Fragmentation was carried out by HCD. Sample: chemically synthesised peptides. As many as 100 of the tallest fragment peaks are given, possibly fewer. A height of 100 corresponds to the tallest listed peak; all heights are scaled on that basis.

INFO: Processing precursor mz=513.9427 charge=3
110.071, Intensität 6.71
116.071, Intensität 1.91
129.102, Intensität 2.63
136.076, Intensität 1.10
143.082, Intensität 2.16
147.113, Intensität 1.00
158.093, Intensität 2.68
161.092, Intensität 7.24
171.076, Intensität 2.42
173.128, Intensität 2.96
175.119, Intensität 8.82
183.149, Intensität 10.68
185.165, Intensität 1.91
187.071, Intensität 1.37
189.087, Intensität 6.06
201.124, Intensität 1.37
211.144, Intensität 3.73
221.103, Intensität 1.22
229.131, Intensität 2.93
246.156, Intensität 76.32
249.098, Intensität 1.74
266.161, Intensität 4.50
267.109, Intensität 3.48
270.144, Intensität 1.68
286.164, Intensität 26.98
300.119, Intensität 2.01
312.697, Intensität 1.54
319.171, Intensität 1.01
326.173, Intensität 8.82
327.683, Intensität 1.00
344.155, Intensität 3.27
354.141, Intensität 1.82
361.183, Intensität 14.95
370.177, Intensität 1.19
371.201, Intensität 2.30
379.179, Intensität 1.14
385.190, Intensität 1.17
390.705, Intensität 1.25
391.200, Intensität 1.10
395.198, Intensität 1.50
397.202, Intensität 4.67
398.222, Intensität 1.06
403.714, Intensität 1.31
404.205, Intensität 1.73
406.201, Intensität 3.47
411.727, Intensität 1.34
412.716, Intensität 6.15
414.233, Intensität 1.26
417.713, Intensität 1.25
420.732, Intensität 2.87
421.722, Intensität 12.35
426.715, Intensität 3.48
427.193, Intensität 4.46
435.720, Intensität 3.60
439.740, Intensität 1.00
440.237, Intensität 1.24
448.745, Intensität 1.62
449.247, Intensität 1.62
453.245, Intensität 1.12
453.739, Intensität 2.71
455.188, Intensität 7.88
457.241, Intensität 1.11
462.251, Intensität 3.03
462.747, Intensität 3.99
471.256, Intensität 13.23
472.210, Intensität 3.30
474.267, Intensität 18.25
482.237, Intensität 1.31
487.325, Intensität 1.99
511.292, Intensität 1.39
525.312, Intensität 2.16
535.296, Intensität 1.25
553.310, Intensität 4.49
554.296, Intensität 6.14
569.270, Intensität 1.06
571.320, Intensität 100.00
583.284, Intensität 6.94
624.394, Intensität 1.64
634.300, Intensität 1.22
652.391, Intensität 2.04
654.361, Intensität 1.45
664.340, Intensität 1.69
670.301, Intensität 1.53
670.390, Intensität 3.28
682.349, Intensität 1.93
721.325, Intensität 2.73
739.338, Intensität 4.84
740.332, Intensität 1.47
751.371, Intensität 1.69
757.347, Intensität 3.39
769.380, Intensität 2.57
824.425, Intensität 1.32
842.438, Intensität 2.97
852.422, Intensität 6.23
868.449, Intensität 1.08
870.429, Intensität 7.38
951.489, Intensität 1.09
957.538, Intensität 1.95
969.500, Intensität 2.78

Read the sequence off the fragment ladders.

Neutral precursor mass: 1538.806 Da, from m/z 513.9427 at charge 3+.

In the y series, reading runs from the C-terminus and begins at water plus a proton (19.018):
y1 175.119: +156.101 = R
y2 246.156: +71.037 = A
y3 361.183: +115.027 = D
y4 474.267: +113.084 = L/I
y5 571.320: +97.053 = P
y6 670.390: +99.070 = V
y ion 957.538: +287.148 = a gap that fits M + R (order open)
End of the y ladder to MH+: 582.28 = a gap, left open

Beginning at a proton (1.007), read the b ions from the N-terminus:
b2 189.087: +188.080 = a gap that fits G + M, or S + T (order open)
b4 455.188: +266.101 = a gap that fits E + H (order open)
b5 583.284: +128.096 = K
b7 757.347: +174.063 = a mass that would fit S + S
b8 870.429: +113.082 = L/I
b9 969.500: +99.071 = V

Putting the steps together: {188.080}{266.101}K{174.063}LVPLDAR. This is not a full sequence. Each L may be isoleucine.

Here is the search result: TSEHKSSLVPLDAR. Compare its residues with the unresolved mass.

188.080 Da is TS, whose residues add up to 188.080.
266.101 Da is EH, whose residues add up to 266.102.
174.063 Da is SS, whose residues add up to 174.064.
Peptide mass: 1538.805 Da (calculated).

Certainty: 99%
Peaks accounted for:
175.12	y1
246.16	y2
361.18	y3
474.27	y4
571.32	y5
286.16	y5²⁺
670.39	y6
957.54	y9
189.09	b2
455.19	b4
583.28	b5
757.35	b7
379.18	b7²⁺
870.43	b8
435.72	b8²⁺
969.50	b9
158.09	y1-NH3
229.13	y2-NH3
344.16	y3-NH3
457.24	y4-NH3
553.31	y5-H2O
554.30	y5-NH3
171.08	b2-H2O
300.12	b3-H2O
739.34	b7-H2O
852.42	b8-H2O
426.72	b8-H2O²⁺
951.49	b9-H2O
161.09	a2
427.19	a4
842.44	a8
173.13	int(SL-CO)
183.15	int(PL-CO)
187.07	int(DA)
201.12	int(SL)
211.14	int(PL)
249.10	int(EH-H2O)
266.16	int(HK)
267.11	int(EH)
326.17	int(PLD)
354.14	int(SEH)
482.24	int(SEHK)
110.07	Imm-H